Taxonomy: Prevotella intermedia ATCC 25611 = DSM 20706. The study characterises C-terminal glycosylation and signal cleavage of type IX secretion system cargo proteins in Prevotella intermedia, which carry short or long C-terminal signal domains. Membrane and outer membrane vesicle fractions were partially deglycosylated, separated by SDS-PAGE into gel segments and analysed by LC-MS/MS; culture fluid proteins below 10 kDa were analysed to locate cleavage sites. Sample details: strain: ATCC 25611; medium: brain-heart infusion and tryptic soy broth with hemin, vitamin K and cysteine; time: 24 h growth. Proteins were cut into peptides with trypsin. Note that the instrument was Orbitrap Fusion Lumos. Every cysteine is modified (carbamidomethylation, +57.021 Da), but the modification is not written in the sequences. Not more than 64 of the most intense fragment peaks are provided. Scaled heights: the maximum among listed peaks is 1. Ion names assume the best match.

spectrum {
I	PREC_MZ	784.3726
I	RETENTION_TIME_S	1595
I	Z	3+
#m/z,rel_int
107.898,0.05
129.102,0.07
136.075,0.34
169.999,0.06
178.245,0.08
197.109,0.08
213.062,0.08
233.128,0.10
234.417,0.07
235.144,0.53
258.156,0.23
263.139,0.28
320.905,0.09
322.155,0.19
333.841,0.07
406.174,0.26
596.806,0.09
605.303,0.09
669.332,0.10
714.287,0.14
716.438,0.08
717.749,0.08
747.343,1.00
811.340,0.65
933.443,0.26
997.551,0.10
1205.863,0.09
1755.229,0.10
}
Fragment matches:
m/z 322.155: y2
m/z 714.287: y5
m/z 811.340: y6
m/z 406.174: y6^2
m/z 263.139: b2
m/z 997.551: b8
m/z 258.156: y2-CH4SO
m/z 747.343: y6-CH4SO
m/z 933.443: y8-CH4SO
m/z 605.303: b10-NH3^2
m/z 669.332: b12-NH3^2
m/z 235.144: a2
m/z 136.075: imm Y
Sequence: YVLQHKEVDNGASVPYNDM[+15.9949]R
Confidence in the match: strong, 90%
Alternative assignments: -
Modified residues: oxidation on M19
Elemental formula: C101H155N29O34S
Calculated monoisotopic mass: 2350.1012 Da
Explained intensity: 78%
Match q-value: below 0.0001
Precursor neutral mass: 2350.096 Da